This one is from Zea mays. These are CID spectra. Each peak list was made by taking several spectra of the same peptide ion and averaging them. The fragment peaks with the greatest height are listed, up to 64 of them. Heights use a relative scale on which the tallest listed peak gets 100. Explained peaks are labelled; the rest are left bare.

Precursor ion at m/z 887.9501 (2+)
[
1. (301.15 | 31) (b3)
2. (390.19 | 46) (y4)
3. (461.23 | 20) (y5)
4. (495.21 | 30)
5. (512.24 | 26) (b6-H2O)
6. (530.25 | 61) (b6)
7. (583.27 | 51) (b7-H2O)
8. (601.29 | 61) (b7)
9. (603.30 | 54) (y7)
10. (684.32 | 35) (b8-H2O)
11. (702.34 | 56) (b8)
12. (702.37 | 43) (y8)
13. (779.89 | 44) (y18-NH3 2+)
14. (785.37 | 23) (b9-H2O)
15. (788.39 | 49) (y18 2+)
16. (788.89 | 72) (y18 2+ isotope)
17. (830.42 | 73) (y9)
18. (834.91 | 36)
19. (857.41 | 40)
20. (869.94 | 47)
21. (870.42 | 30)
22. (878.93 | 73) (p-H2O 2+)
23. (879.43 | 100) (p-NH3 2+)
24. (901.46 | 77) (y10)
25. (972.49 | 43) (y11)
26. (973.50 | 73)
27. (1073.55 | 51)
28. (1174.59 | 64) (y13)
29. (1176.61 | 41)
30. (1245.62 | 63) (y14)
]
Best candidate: AQTGTAATTAAQVAAADAGK, 0.99
Modified residues: none; Chemical formula: C72H123N23O29; Calculated monoisotopic mass: 1773.8857 Da; Bonds covered: 12 of 19; Residues whose order the peaks leave open: A1-Q2, G4-A6, D17-K20